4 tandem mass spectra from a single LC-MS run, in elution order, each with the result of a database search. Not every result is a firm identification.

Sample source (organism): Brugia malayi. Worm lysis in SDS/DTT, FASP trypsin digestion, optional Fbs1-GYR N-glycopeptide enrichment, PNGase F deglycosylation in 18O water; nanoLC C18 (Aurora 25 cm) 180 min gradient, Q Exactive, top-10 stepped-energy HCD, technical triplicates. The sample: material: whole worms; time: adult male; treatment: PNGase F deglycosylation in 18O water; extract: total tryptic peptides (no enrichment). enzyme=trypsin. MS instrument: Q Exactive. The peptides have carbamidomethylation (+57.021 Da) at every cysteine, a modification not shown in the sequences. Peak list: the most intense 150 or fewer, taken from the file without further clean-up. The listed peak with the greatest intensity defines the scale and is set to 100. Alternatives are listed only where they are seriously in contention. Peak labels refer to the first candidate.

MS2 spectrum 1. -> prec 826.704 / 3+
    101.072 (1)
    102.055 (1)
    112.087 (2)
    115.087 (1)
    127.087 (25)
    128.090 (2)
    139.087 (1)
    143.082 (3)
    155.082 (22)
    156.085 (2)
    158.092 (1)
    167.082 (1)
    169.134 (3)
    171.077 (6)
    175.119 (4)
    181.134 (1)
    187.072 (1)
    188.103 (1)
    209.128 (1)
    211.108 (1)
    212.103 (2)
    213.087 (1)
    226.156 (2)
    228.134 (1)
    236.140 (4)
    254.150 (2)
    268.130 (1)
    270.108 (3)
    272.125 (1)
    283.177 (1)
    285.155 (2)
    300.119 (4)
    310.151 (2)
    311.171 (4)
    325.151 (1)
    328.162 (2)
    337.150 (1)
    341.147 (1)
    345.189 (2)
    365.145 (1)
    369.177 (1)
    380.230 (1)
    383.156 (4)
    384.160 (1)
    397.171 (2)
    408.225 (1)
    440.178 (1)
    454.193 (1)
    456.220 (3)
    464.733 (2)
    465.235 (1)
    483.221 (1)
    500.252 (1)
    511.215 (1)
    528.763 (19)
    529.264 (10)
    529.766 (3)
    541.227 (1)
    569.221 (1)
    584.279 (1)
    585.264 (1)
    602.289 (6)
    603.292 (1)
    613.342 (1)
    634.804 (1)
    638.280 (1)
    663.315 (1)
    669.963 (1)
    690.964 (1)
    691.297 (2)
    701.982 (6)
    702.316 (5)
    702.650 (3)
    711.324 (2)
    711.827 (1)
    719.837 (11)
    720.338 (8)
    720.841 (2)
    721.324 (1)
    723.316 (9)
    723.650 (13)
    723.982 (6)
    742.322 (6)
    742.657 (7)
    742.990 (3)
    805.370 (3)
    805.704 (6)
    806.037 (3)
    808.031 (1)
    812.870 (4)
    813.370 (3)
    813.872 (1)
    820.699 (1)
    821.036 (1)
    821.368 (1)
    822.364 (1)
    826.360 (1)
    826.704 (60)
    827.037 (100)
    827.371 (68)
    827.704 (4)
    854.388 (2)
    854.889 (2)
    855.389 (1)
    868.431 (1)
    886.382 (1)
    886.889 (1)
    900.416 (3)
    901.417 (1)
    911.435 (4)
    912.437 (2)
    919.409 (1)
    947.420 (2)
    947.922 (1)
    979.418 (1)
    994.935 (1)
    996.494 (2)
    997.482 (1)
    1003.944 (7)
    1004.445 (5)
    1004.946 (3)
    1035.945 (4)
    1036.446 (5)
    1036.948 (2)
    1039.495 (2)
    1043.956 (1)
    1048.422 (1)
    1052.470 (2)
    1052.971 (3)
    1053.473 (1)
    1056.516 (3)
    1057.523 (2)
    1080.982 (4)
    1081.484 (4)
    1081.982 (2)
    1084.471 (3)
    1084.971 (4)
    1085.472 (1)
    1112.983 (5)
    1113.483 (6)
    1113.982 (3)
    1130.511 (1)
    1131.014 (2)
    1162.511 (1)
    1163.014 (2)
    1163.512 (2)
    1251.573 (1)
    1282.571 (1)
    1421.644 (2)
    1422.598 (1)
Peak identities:
ion	m/z
y1+ +R	175.119
y3+ +P(+15.99)G	345.189
y6+ +P(+15.99)GS	602.289
y9++ +P(+15.99)GR	464.733
y10++ +A	500.252
y11+ +G	1056.516
y11++	528.763
y13++ +PD	634.804
y14++ +G	663.315
y15++ +P(+15.99)	719.837
y17++ +GE	812.870
y18++ +M(+15.99)	886.382
y20++ +GE	979.418
y21++ +P(+15.99)	1035.945
y22++ +P	1084.471
y23++ +G	1112.983
y23+++	742.322
y24++ +V	1162.511
b2+ +GP	155.082
b3+ +V	254.150
b4+ +G	311.171
b5+ +P	408.225
y1-NH3+	158.092
y3-NH3+	328.162
y6-H2O+	584.279
y6-NH3+	585.264
y9-NH3+	911.435
y9-NH3++	456.220
y11-NH3+	1039.495
y13-NH3+	1251.573
y15-NH3+	1421.644
y15-NH3++	711.324
y18-CH4SO++	854.388
y20-CH4SO++	947.420
y21-CH4SO++	1003.944
y22-CH4SO++	1052.470
y23-CH4SO++	1080.982
y24-CH4SO++	1130.511
b3-H2O+	236.140
a2+	127.087
a3+	226.156
a4+	283.177
a5+	380.230
precursor-CH4SO+++	805.370
precursor-H2O+++	820.699
precursor+++	826.704
int. P(+15.99)G-CO	143.082
int. P(+15.99)G	171.077
int. GE	187.072
int. PP(+15.99)	211.108
int. PD	213.087
int. GPP(+15.99)	268.130
int. GPD	270.108
int. P(+15.99)GE	300.119
int. GPP(+15.99)G	325.151
int. PDGA	341.147
int. P(+15.99)GPD	383.156
int. PP(+15.99)GE	397.171
int. P(+15.99)GPDG	440.178
int. PDGAP(+15.99)	454.193
int. P(+15.99)GPDGA	511.215
imm E	102.055
imm R-NH3	112.087
a2+ isotope	128.090
b2+ isotope	156.085
int. P(+15.99)GPD isotope	384.160
y9++ isotope	465.235
y11++ isotope	529.264
y11++ 2nd isotope	529.766
y6+ isotope	603.292
y15-NH3++ isotope	711.827
y15++ isotope	720.338
y15++ 2nd isotope	720.841
y23+++ isotope	742.657
y23+++ 2nd isotope	742.990
precursor-CH4SO+++ isotope	805.704
precursor-CH4SO+++ 2nd isotope	806.037
y17++ isotope	813.370
y17++ 2nd isotope	813.872
precursor-H2O+++ isotope	821.036
precursor-H2O+++ 2nd isotope	821.368
precursor+++ isotope	827.037
precursor+++ 2nd isotope	827.371
precursor+++ 3rd isotope	827.704
y18-CH4SO++ isotope	854.889
y18-CH4SO++ 2nd isotope	855.389
y18++ isotope	886.889
y9-NH3+ isotope	912.437
y20-CH4SO++ isotope	947.922
y21-CH4SO++ isotope	1004.445
y21-CH4SO++ 2nd isotope	1004.946
y21++ isotope	1036.446
y21++ 2nd isotope	1036.948
y22-CH4SO++ isotope	1052.971
y22-CH4SO++ 2nd isotope	1053.473
y11+ isotope	1057.523
y23-CH4SO++ isotope	1081.484
y23-CH4SO++ 2nd isotope	1081.982
y22++ isotope	1084.971
y22++ 2nd isotope	1085.472
y23++ isotope	1113.483
y23++ 2nd isotope	1113.982
y24-CH4SO++ isotope	1131.014
y24++ isotope	1163.014
y24++ 2nd isotope	1163.512
Ranking:
1) GPVGPP(+15.99)GEM(+15.99)GEP(+15.99)GPDGAP(+15.99)GRP(+15.99)GSP(+15.99)GR, probability 75%
Precursor neutral mass: 2477.090 Da

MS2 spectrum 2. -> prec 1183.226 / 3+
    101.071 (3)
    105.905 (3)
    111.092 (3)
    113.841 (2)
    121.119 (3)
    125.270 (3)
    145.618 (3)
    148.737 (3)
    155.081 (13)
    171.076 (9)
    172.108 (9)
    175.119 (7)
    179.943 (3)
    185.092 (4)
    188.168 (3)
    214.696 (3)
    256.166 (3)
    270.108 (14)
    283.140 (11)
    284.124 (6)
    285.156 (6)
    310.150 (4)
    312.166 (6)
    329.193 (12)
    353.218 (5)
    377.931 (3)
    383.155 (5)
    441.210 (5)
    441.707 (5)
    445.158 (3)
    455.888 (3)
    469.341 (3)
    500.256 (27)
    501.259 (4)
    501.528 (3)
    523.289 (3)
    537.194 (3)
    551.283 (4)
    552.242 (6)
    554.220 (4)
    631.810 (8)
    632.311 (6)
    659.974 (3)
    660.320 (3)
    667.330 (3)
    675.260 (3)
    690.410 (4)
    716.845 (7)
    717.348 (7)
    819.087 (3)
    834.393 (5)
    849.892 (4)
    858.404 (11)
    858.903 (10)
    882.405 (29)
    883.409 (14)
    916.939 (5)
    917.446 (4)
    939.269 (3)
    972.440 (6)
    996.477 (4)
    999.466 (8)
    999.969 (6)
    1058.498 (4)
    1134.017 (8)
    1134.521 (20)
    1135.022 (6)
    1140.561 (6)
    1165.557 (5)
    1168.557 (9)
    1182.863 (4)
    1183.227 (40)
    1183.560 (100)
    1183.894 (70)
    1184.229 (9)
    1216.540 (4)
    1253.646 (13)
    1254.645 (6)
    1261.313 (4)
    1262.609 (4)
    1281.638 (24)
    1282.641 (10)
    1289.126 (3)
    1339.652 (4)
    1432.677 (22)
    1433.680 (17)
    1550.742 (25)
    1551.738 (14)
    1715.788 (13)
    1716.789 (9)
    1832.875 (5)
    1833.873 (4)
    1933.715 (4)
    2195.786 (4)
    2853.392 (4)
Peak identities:
ion	m/z
y1+ +R	175.119
y3+ +PG	329.193
y5+ +GN	500.256
y9+	882.405
y9++	441.707
y12+ +P(+15.99)GL	1165.557
y13+ +P	1262.609
y13++	631.810
y14++ +G	660.320
y15+ +P(+15.99)	1432.677
y15++	716.845
y18+ +PGE	1715.788
y18++	858.404
y21++ +PGQ	999.466
y24++ +PGD	1134.017
b10+	972.440
b12+ +PV	1168.557
b13+ +L	1281.638
b16+ +PGD	1550.742
b19+ +PGQ	1832.875
b19++	916.939
b22++ +PGE	1058.498
y3-NH3+	312.166
y18-NH3++	849.892
b24-H2O++	1134.521
a12+	1140.561
a13+	1253.646
precursor+++	1183.227
int. PG	155.081
int. P(+15.99)G	171.076
int. P(+15.99)A	185.092
int. PGD	270.108
int. PGQ	283.140
int. PGE	284.124
int. P(+15.99)GPD	383.155
int. P(+15.99)GPP(+15.99)GL	551.283
int. PGDPGQ	552.242
int. P(+15.99)GPDGN	554.220
imm Q	101.071
y5+ isotope	501.259
y13++ isotope	632.311
y15++ isotope	717.348
y18++ isotope	858.903
y9+ isotope	883.409
b19++ isotope	917.446
y21++ isotope	999.969
b24-H2O++ isotope	1135.022
precursor+++ isotope	1183.560
precursor+++ 2nd isotope	1183.894
precursor+++ 3rd isotope	1184.229
a13+ isotope	1254.645
b13+ isotope	1282.641
y15+ isotope	1433.680
b16+ isotope	1551.738
y18+ isotope	1716.789
b19+ isotope	1833.873
Ranking:
1) GEP(+15.99)GRP(+15.99)ASSTPVLPGDPGQPGEP(+15.99)GPP(+15.99)GLP(+15.99)GPDGNPGR, probability 40%
Precursor neutral mass: 3546.656 Da

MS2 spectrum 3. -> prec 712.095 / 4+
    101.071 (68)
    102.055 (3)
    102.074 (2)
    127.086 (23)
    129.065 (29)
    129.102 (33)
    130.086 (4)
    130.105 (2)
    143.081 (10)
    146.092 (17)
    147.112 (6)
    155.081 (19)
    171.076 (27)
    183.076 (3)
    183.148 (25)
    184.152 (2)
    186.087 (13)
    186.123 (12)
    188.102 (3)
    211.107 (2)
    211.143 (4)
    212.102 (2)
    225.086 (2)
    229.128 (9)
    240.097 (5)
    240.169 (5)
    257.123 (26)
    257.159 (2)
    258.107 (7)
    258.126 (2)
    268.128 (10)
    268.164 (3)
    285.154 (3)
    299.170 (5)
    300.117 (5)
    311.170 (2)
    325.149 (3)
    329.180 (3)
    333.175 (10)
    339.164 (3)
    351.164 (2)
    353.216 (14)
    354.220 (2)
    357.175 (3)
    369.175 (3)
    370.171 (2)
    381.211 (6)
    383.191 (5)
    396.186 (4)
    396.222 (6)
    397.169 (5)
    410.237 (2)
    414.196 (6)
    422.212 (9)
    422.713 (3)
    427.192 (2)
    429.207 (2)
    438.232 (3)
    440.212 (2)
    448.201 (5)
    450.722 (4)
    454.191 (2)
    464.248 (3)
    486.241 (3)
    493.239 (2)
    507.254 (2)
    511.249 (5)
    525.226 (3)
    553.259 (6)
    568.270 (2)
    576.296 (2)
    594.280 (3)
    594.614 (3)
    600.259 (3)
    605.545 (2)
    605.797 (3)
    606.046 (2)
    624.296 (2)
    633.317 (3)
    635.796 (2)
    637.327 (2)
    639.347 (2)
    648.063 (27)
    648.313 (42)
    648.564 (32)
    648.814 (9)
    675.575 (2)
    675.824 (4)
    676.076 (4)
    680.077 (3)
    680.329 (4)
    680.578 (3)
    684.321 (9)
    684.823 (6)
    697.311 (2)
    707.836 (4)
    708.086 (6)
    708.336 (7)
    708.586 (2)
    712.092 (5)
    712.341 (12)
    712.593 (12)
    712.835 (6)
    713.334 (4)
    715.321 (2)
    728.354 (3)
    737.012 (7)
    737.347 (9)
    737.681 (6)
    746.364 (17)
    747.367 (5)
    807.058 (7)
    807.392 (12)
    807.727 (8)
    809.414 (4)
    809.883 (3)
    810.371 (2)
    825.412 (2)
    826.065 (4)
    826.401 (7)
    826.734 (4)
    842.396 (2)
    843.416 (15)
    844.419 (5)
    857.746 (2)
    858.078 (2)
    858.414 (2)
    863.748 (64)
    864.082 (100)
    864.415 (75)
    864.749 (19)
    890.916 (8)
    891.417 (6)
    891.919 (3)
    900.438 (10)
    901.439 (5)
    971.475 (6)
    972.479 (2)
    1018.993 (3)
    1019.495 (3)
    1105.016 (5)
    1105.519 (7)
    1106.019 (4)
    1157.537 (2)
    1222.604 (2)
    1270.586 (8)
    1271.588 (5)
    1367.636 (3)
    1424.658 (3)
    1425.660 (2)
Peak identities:
ion	m/z
y1+ +K	147.112
y3+ +GE	333.175
y4+ +D	448.201
y5+ +K	576.296
y6+ +G	633.317
y7+ +P(+15.99)	746.364
y8+ +P	843.416
y8++	422.212
y9+ +G	900.438
y9++	450.722
y10+ +A	971.475
y10++	486.241
y12+ +GE	1157.537
y13+ +P(+15.99)	1270.586
y13++	635.796
y14+ +P	1367.636
y14++	684.321
y15+ +G	1424.658
y19++	890.916
y19+++	594.280
y22++ +AGK	1018.993
y24++ +GD	1105.016
y24+++	737.012
y26+++ +PI	807.058
y27+++ +G	826.065
y28+++ +P(+15.99)	863.748
y28++++	648.063
y29++++ +Q	680.077
b2+ +AG	129.065
b3+ +Q	257.123
b4+ +P(+15.99)	370.171
b5+ +G	427.192
b7+ +PI	637.327
y1-H2O+	129.102
y1-NH3+	130.086
y7-H2O+	728.354
y8-H2O+	825.412
b3-NH3+	240.097
a2+	101.071
a3+	229.128
precursor-NH3++++	707.836
precursor++++	712.092
int. GP-CO	127.086
int. P(+15.99)G-CO	143.081
int. GP	155.081
int. P(+15.99)G	171.076
int. PI-CO	183.148
int. GQ	186.087
int. GK	186.123
int. PP(+15.99)	211.107
int. PI	211.143
int. AGK	257.159
int. P(+15.99)GS	258.107
int. P(+15.99)GP	268.128
int. GPI	268.164
int. GKP(+15.99)	299.170
int. P(+15.99)GE	300.117
int. GPP(+15.99)G	325.149
int. AGPP(+15.99)	339.164
int. IGDA	357.175
int. P(+15.99)GPI	381.211
int. PIGD	383.191
int. QP(+15.99)GP	396.186
int. PP(+15.99)GK	396.222
int. PP(+15.99)GE	397.169
int. P(+15.99)GKD	414.196
int. P(+15.99)GPIG	438.232
int. PP(+15.99)GKD	511.249
int. PP(+15.99)GEAG	525.226
int. P(+15.99)GPIGD	553.259
int. PP(+15.99)GKDG	568.270
int. P(+15.99)GKDGE	600.259
imm E	102.055
a2+ isotope	102.074
y1-H2O+ isotope	130.105
int. PI-CO isotope	184.152
b3+ isotope	258.126
y8++ isotope	422.713
y19+++ isotope	594.614
y28++++ isotope	648.313
y28++++ 2nd isotope	648.564
y28++++ 3rd isotope	648.814
y29++++ isotope	680.329
y29++++ 2nd isotope	680.578
y14++ isotope	684.823
precursor-NH3++++ isotope	708.086
precursor-NH3++++ 2nd isotope	708.336
precursor-NH3++++ 3rd isotope	708.586
precursor++++ isotope	712.341
precursor++++ 2nd isotope	712.593
y24+++ isotope	737.347
y24+++ 2nd isotope	737.681
y7+ isotope	747.367
y26+++ isotope	807.392
y26+++ 2nd isotope	807.727
y27+++ isotope	826.401
y27+++ 2nd isotope	826.734
y8+ isotope	844.419
y28+++ isotope	864.082
y28+++ 2nd isotope	864.415
y28+++ 3rd isotope	864.749
y19++ isotope	891.417
y19++ 2nd isotope	891.919
y9+ isotope	901.439
y10+ isotope	972.479
y22++ isotope	1019.495
y24++ isotope	1105.519
y24++ 2nd isotope	1106.019
y13+ isotope	1271.588
y15+ isotope	1425.660
Ranking:
1) AGQP(+15.99)GPIGDAGKP(+15.99)GSVGPP(+15.99)GEAGPP(+15.99)GKDGEK, probability 70%
Precursor neutral mass: 2844.351 Da

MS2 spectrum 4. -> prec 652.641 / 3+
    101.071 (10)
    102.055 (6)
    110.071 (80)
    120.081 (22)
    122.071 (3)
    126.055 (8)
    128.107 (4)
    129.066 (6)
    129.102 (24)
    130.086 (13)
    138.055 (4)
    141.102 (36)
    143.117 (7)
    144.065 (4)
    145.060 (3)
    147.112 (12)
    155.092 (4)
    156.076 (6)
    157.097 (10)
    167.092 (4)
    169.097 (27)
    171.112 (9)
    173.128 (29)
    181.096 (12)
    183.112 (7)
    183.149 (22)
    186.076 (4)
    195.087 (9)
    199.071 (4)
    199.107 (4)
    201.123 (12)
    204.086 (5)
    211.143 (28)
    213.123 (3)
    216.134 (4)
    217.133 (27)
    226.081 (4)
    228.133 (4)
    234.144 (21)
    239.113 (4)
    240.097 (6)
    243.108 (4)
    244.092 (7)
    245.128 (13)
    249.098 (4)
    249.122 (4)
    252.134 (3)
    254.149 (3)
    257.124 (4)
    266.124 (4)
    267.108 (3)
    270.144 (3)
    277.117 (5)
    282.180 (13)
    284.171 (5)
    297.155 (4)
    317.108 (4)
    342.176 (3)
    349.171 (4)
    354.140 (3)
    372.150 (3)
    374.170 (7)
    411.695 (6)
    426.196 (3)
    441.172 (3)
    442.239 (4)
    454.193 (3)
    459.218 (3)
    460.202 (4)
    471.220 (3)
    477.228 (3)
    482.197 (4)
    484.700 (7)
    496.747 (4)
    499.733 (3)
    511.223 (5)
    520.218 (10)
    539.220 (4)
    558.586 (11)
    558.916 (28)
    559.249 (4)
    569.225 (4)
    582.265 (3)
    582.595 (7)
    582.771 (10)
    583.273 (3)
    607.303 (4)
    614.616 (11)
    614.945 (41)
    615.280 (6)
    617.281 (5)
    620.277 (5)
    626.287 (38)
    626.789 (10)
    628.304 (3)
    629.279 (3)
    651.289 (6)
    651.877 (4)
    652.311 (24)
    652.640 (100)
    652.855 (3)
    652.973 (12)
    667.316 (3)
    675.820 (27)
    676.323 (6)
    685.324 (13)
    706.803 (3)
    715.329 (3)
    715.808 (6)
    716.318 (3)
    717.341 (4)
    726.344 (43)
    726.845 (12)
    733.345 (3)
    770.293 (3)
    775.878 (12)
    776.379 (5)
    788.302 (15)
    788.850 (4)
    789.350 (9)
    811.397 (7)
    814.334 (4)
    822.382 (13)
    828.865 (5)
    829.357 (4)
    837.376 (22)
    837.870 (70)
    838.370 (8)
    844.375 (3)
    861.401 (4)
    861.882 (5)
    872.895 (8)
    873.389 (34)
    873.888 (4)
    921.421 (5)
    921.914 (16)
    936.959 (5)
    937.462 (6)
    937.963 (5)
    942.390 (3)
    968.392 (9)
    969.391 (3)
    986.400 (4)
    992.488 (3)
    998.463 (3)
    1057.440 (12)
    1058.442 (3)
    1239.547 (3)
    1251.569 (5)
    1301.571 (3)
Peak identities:
ion	m/z
y1+ +K	147.112
y2+ +S	234.144
y3+ +N(+0.98)	349.171
y4+ +Q	477.228
y6+ +QQ	733.345
y7+ +Q	861.401
y8+ +H	998.463
y8++	499.733
y11+ +SSE	1301.571
y12++ +E	715.808
y13++ +F	789.350
y14++ +P	837.870
y14+++	558.916
y15++ +A	873.389
y15+++	582.595
y16++ +P	921.914
y16+++	614.945
b2+ +LP	211.143
b3+ +A	282.180
b15++	861.882
y1-H2O+	129.102
y1-NH3+	130.086
y2-H2O+	216.134
y4-H2O+	459.218
y4-NH3+	460.202
y6-H2O+	715.329
y7-NH3+	844.375
y12-H2O++	706.803
y14-H2O++	828.865
b8-H2O+	811.397
b12-H2O++	667.316
a2+	183.149
precursor+++	652.640
int. SEH	354.140
int. QQN(+0.98)	372.150
int. PFE	374.170
int. SSEH	441.172
int. SEHQ	482.197
imm Q	101.071
imm E	102.055
imm H	110.071
imm F	120.081
y14+++ isotope	559.249
y16+++ isotope	615.280
precursor+++ isotope	652.973
y14++ isotope	838.370
y15++ isotope	873.888
Ranking:
1) LPAPFESSEHQQQQN(+0.98)SK, probability 98%
Modified residues: deamidation on N15
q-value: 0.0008
Protein match: Alpha-1,4 glucan phosphorylase (bma-pygl-1, A0A0K0JKZ9)
Precursor neutral mass: 1954.901 Da